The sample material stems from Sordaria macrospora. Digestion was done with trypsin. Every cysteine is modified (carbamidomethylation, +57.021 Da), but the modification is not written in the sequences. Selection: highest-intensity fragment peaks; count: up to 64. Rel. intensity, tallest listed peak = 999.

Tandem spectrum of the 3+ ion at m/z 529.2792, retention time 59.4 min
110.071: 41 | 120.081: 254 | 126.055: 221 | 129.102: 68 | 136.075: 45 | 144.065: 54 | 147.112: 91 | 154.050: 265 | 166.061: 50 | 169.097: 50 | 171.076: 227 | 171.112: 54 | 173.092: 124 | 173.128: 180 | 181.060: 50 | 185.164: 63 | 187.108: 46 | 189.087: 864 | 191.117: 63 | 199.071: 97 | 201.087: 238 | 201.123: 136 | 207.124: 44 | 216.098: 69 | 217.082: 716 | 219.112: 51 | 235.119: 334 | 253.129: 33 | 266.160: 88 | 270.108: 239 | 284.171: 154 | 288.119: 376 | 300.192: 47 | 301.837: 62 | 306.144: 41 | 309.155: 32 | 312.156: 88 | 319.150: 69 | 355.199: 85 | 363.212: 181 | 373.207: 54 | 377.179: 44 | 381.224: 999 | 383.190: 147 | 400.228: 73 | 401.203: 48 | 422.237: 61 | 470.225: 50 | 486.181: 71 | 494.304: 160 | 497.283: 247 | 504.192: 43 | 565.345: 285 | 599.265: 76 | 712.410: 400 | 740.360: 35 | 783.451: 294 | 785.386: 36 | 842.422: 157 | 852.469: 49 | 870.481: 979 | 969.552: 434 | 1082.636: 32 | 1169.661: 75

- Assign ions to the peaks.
  110.071 -> immonium H, 120.081 -> immonium F, 129.102 -> y1-H2O, 147.112 -> y1, 169.097 -> internal VS-H2O, 173.092 -> internal EA-CO, 173.128 -> internal SI-CO, 187.108 -> internal VS, 189.087 -> a2, 191.117 -> y3++, 199.071 -> b2-H2O, 201.087 -> internal EA, 201.123 -> internal SI, 207.124 -> internal PH-CO, 217.082 -> b2, 219.112 -> internal AF, 235.119 -> internal PH, 266.160 -> y2-H2O, 270.108 -> b3-H2O, 284.171 -> y2, 288.119 -> b3, 300.192 -> internal SIV, 306.144 -> internal SAF, 363.212 -> y3-H2O, 377.179 -> internal SAFA, 381.224 -> y3, 401.203 -> internal AESI, 486.181 -> b5-H2O, 494.304 -> y4, 504.192 -> b5, 565.345 -> y5, 599.265 -> b6-H2O, 712.410 -> y6, 783.451 -> y7, 852.469 -> y8-H2O, 870.481 -> y8, 969.552 -> y9, 1082.636 -> y10, 1169.661 -> y11

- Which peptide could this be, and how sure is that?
  SEAESIVSAFALPHK, probability 0.99